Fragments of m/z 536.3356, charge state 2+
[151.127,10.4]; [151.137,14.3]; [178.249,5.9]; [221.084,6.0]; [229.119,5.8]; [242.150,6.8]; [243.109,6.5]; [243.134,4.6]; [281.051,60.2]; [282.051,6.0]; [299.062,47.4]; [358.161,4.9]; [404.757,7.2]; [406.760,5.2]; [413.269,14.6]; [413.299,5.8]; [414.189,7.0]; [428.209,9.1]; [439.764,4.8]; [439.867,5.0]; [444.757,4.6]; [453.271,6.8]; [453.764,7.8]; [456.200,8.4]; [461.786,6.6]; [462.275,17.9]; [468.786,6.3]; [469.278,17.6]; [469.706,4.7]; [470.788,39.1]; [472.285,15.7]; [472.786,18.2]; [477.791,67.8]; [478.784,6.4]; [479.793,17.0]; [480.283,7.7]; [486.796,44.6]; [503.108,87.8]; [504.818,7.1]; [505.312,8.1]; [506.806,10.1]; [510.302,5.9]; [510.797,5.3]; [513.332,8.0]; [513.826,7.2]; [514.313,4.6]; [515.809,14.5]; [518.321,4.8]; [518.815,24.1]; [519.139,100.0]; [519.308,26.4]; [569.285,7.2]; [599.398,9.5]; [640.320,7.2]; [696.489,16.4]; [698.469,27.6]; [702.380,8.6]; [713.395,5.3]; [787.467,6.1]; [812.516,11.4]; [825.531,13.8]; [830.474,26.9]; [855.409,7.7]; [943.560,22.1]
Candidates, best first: {"KRKSVVNQL": 0.99}
Theoretical neutral mass: 1070.6560 Da
Share of listed intensity explained: 19%
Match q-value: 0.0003
Source protein: Centrosome-associated protein 350 (CEP350, Q5VT06)
Precursor neutral mass: 1070.657 Da
Fragment ions: b8++ (470.788); b6+ (698.469); y8+ (943.560); y8++ 13C (472.786); b8-NH3++ (462.275); y8++ (472.285); b7+ (812.516); b5+ (599.398); y2-H2O+ (242.150); b8-H2O++ (461.786); y7+ (787.467); b3+ (413.299); b7++ (406.760); y2-NH3+ (243.134)

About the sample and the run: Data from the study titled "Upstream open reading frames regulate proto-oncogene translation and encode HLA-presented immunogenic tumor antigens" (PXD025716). Source species: Homo sapiens. Experimental condition: material: CD34-enriched hematopoietic progenitor cells from mobilized blood; clinical group: benign (no hematological malignancy); extract: HLA class I peptides (W6/32 immunoaffinity); method: nano-LC-MS/MS, Orbitrap Fusion Lumos, CID, positive. Take into account that no protease digestion was applied to these peptides. Fragmentation mode: CID.